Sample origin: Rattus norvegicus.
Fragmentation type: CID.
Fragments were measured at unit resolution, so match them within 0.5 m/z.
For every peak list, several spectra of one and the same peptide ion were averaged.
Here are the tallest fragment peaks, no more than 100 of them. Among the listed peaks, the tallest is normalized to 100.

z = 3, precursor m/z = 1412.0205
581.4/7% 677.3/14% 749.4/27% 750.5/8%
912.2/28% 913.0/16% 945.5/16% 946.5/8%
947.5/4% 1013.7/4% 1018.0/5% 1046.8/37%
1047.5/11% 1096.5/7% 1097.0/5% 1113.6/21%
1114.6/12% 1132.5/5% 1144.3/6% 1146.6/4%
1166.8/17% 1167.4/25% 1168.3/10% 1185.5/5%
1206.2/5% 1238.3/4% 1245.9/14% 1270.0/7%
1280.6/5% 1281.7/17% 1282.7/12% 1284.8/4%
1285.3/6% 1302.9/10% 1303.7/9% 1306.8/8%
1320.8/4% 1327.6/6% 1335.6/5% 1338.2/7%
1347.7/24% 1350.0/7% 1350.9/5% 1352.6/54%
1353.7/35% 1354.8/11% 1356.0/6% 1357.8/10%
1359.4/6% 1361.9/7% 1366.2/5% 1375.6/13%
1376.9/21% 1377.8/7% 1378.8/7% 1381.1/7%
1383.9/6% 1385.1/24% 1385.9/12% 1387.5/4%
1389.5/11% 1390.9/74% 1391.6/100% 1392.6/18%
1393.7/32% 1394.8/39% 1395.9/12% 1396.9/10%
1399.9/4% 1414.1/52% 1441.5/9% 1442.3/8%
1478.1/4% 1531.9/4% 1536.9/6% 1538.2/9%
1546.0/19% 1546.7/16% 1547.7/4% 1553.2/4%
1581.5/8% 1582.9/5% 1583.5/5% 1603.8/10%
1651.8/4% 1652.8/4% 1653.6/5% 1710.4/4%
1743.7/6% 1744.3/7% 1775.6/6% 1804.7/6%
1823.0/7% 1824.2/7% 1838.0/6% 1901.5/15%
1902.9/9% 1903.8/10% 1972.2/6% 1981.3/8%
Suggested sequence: VSIQGGSGPM[Oxidation]VDEEEVRDAAVGPDLGAGGDAPAPAPVPAPAHTR
Probability correct: 90%
Mods: oxidation on M10 | Elemental formula: C179H285N53O64S | Matched intensity: 28% | Backbone bonds with an ion: 12 of 43 | Order not shown by the fragments: V1-D12, E13-V16, R17-D18, A19-V21, P23-D24, L25-D30, P32-A33, P34-A35, P36-V37, P38-A39, P40-R44
Peak labels: 581.4 = y5, 749.4 = y7, 750.5 = y7 iso1, 912.2 = y20++, 945.5 = y9, 946.5 = y9 iso1, 1018.0 = y22++, 1046.8 = y23++, 1113.6 = y11, 1114.6 = y11 iso1, 1167.4 = y26++, 1281.7 = y13, 1282.7 = y13 iso1, 1302.9 = y28++, 1352.6 = y14 or y29++, 1375.6 = b29-NH3++ or b29-H2O++, 1441.5 = b30++, 1546.0 = y32++, 1823.0 = y20, 1824.2 = y20 iso1, 1902.9 = b41-NH3++ or b41-H2O++